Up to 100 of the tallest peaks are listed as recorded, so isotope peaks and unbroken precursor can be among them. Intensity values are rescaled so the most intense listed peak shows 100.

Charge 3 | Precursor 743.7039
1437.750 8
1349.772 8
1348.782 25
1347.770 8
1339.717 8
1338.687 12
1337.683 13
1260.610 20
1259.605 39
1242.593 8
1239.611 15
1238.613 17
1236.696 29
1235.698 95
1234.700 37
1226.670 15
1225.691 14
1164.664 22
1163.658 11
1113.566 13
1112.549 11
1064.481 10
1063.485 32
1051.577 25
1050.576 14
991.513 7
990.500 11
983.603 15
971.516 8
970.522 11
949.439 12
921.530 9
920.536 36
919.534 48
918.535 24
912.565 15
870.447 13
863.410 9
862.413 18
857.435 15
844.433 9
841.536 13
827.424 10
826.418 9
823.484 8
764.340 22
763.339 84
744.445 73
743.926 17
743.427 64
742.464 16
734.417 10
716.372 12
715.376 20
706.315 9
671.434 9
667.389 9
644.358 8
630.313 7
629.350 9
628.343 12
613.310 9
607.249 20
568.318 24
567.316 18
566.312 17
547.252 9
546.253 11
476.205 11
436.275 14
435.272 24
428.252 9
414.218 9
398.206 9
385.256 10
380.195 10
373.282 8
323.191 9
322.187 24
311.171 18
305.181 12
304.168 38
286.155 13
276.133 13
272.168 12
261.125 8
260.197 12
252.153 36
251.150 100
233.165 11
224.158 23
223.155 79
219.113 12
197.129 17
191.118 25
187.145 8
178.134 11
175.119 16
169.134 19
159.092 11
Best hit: VWQAGAMLLPVNSVGVMGDER (confidence 0.90)
Modified residues: none
Molecular formula: C97H157N27O29S2
Calculated mass: 2228.1082 Da
Precursor error: -8.2 ppm
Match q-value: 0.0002
Observed mass: 2228.090 Da
Stretches of unproven order: V1-W2, A4-G5, M7-L8, P10-V11, G18-E20
Assignments:
m/z 763.339: y_7
m/z 1259.605: y_12
m/z 1063.485: y_10
m/z 764.340: y_7 iso1
m/z 607.249: y_5
m/z 1260.610: y_12 iso1
m/z 311.171: int. PVN
m/z 862.413: y_8
m/z 175.119: y_1
m/z 857.435: b_8
m/z 286.155: b_2
m/z 949.439: y_9
m/z 476.205: y_4
m/z 970.522: b_9
m/z 159.092: W immonium
m/z 1064.481: y_10 iso1
m/z 844.433: y_16(2+)
m/z 613.310: b_6
m/z 398.206: int. PVNS
m/z 863.410: y_8 iso1
m/z 414.218: b_3
m/z 706.315: y_6
m/z 1242.593: y_12-NH3
m/z 630.313: y_12(2+)
Looks chimeric with: HLALMPYVADLLK [z=2] - b_2 251.150, y_2 260.197, b_3 322.187, y_3 373.282, b_4 435.272, b_5 566.312, y_8 918.535

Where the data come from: Organism of origin: Maribacter sp. MAR_2009_72. Experimental condition: strain: MAR_2009_72 (DSM 29384); material: cells; medium: HaHa_100V with 0.3 g/L casamino acids; treatment: galactose; dose: 2 g/L; time: harvest at OD600 0.25. The digestion used trypsin. Fragmentation by HCD; spectra measured on Q Exactive HF.